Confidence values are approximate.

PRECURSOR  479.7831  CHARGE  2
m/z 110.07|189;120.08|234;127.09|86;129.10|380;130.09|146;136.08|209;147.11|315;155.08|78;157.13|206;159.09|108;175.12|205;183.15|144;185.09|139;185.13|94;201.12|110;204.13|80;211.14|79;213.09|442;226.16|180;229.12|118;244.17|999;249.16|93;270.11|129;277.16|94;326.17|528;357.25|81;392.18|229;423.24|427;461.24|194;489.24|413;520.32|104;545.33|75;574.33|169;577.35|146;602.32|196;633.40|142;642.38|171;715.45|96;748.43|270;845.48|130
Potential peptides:
#1 LPDIYIPK, probability 0.99
Mods: none | Formula: C47H75N9O12
Peak identities: y2 244.17; b3 326.17; int. PD 213.09; y7^2+ 423.24; int. PDIY 489.24; y1-18 129.10; y1 147.11; y6 748.43; int. DIY 392.18; imm Y 136.08; b5 602.32; y2-18 226.16; a5 574.33; y1-17 130.09; a2 183.15; y5 633.40; int. PD-28 185.09; y7 845.48; int. DI 229.12; int. DI-28 201.12; y4 520.32; int. IY 277.16; int. IY-28 249.16; y3 357.25; b2 211.14

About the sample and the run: The digesting enzyme was trypsin. Precursors were fragmented using HCD.